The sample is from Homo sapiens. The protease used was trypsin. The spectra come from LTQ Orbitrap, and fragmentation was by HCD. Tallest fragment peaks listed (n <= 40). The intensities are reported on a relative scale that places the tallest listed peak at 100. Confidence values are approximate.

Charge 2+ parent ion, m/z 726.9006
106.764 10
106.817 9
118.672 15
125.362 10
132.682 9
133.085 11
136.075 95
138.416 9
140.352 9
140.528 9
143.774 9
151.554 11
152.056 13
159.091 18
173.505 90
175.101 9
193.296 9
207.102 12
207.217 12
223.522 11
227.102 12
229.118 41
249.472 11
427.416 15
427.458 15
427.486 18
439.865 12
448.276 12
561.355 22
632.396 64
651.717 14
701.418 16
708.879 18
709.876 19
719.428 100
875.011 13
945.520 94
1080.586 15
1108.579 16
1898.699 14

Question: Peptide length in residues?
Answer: 11 residues.

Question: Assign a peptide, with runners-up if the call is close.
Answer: [+229.1629]-AFLASPEYVNL (0.99)

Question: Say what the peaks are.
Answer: 136.075 = Y immonium | 227.102 = internal PE | 229.118 = y2-NH3 | 448.276 = b2 | 561.355 = b3 | 632.396 = b4 | 701.418 = b5-H2O | 719.428 = b5 | 945.520 = b7 | 1080.586 = a8 | 1108.579 = b8

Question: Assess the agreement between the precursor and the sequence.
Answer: Theoretical m/z = 726.9004, thus error = +0.2 ppm.

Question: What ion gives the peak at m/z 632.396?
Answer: Peak m/z 632.396 -> b4: the first 4 residues (AFLA), charge 1+.

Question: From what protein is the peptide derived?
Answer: Glutathione S-transferase P (GSTP1, P09211), residues 192 to 202.